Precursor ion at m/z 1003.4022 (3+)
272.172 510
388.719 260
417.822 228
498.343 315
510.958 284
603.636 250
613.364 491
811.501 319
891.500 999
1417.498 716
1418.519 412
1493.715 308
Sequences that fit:
1) HSTSGTDEGEDGDEPDDGS(ph)NDVVDLLPR (confidence 55%)
Observed mass: 3007.185 Da
Ion assignments: 1417.498 -> b14, 272.172 -> y2, 613.364 -> y5, 811.501 -> y7, 498.343 -> y4, 1493.715 -> y14-H3PO4

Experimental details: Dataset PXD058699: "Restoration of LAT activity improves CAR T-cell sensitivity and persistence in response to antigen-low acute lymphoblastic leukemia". Organism of origin: Homo sapiens. Enzyme: trypsin. MS used: Q Exactive HF-X. The peak lists were processed by MaxQuant, which moves fragments of known charge to their 1+ m/z.